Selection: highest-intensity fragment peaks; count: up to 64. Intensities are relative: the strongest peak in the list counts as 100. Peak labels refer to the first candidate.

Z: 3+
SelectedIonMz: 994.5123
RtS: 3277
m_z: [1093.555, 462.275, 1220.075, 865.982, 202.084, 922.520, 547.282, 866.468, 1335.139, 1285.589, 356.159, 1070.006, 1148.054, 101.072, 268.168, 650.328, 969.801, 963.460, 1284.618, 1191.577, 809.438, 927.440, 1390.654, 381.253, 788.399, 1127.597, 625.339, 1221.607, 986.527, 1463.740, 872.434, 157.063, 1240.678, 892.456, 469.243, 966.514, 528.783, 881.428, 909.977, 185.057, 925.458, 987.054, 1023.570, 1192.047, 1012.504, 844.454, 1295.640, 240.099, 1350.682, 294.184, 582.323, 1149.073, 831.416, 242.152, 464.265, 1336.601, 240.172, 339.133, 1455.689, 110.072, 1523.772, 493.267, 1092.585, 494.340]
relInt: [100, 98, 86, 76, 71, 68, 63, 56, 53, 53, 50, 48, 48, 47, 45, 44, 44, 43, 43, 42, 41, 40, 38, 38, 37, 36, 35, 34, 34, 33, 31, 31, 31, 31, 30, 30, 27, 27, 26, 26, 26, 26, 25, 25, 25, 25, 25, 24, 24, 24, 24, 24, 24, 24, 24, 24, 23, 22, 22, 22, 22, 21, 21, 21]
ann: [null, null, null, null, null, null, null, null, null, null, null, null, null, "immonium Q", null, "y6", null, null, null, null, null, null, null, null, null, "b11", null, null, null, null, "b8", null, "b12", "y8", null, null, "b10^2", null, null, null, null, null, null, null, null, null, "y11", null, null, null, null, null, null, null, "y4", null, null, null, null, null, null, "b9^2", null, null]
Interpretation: RIEEMGGVLAAIGQNFFQQEIADAAFR (confidence 90%)
Modified residues: none
Error: +9.6 ppm
Explained intensity: 13%
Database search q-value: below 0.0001

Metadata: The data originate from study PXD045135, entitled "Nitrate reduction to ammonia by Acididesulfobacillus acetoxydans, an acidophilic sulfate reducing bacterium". Source species: Acididesulfobacillus acetoxydans. Acididesulfobacillus acetoxydans, an acidophilic sulfate reducer, was grown with nitrate or sulfate as electron acceptor to find enzymes of dissimilatory nitrate reduction to ammonium. Comparative proteomics of four biological replicates per condition was performed. Experimental condition: strain: DSM 29876; material: cells; medium: anoxic basal medium with glycerol and yeast extract; time: mid-exponential phase; treatment: nitrate as electron acceptor (20 mM nitrate). Digestion of the proteins employed trypsin. Instrument = Orbitrap Exploris 480; fragmentation = HCD.